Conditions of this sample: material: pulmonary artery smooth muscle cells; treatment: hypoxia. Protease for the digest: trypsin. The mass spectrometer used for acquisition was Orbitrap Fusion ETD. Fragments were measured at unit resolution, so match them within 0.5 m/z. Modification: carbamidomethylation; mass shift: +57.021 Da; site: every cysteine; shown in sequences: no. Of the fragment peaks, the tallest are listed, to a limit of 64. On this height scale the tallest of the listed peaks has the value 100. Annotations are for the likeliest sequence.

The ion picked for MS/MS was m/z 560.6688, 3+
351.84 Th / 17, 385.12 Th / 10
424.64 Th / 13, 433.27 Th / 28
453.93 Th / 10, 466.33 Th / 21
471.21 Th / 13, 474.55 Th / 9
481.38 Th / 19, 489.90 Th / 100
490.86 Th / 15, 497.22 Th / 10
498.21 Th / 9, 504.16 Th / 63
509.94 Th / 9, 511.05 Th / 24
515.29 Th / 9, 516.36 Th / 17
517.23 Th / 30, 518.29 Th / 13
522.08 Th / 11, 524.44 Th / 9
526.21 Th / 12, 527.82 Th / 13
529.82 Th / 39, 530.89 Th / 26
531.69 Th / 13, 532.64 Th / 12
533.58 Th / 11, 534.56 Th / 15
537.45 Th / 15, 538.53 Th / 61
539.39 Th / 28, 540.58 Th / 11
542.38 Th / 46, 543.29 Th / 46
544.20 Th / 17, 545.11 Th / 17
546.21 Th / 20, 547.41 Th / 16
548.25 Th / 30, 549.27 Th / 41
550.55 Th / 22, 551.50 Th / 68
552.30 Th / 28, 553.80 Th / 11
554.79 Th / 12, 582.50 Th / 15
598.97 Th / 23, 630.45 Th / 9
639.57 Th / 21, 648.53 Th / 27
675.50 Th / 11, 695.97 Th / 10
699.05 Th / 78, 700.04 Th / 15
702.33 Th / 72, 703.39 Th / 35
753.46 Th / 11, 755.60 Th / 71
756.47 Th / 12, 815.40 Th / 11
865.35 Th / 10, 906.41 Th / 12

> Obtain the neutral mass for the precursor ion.
1678.985 Da; that is (m/z − 1.00728) times 3.

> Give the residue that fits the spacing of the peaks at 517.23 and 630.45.
The gap is 113.22, which matches leucine or isoleucine (L/I), residue mass 113.08.

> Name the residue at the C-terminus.
The residue is arginine (R).

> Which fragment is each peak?
385.12 is b4 or b7^2+, 433.27 is b8^2+, 466.33 is b5-H2O or y13^3+, 504.16 is y14^3+, 517.23 is y5, 518.29 is y5 isotope, 582.50 is b11^2+, 598.97 is y11^2+, 630.45 is y6, 648.53 is y12^2+, 699.05 is y13^2+, 753.46 is b15^2+, 755.60 is y14^2+, 815.40 is y8

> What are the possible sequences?
AVITVQRPGKIPASSR (99%)

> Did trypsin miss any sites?
The chain stayed uncut after K10, which makes 1.